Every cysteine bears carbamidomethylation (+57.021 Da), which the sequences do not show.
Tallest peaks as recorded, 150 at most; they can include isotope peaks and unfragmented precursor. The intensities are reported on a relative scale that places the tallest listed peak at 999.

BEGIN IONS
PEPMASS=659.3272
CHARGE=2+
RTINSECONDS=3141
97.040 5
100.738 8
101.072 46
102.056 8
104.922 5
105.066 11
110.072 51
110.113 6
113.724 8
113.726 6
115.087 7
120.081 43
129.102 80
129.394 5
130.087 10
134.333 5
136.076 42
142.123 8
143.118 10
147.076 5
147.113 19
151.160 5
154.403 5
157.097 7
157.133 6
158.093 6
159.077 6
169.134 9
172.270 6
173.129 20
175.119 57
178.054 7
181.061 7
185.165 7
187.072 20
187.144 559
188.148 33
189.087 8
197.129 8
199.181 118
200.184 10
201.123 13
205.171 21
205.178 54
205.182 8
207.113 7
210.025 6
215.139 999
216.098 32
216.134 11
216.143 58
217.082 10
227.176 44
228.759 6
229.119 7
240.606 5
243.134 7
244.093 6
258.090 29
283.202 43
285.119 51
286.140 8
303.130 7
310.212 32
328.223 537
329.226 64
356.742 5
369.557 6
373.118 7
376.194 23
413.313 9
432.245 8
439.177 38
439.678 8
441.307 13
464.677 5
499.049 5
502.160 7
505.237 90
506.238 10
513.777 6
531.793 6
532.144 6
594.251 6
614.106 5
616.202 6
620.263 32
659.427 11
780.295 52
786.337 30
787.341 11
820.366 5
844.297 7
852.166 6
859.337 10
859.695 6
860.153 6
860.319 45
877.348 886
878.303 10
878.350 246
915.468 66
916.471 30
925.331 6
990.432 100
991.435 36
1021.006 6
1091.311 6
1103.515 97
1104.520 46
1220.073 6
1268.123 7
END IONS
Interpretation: TILIPCDENSR
Conf.: 99%
Modifications: only the fixed ones | Elemental formula: C54H92N16O20S | Monoisotopic mass: 1316.6395 Da | Precursor error: +0.3 ppm | Explained intensity: 81% | Cleavages seen: 8 of 10 | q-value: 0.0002 | Order not shown by the fragments: T1-I2, N9-S10
Assignments:
immonium E: 102.06
y1-NH3: 158.09
y1: 175.12
a2: 187.14
a2 iso1: 188.15
b2-H2O: 197.13
int(IL-CO): 199.18
int(IL-CO) iso1: 200.18
b2: 215.14
int(EN-CO): 216.10
b2 iso1: 216.14
int(IL): 227.18
int(EN): 244.09
int(PC): 258.09
b3-H2O: 310.21
b3: 328.22
b3 iso1: 329.23
int(PCD): 373.12
y3: 376.19
a4: 413.31
y7^2+: 439.18
y7^2+ iso1: 439.68
b4: 441.31
int(PCDE): 502.16
y4: 505.24
y4 iso1: 506.24
int(PCDEN): 616.20
y5: 620.26
y6: 780.30
y7-H2O: 859.34
y7-NH3: 860.32
y7: 877.35
y7 iso1: 878.35
y8: 990.43
y8 iso1: 991.44
y9: 1103.52
y9 iso1: 1104.52

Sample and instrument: The digesting enzyme was trypsin. Spectra were acquired on Q Exactive.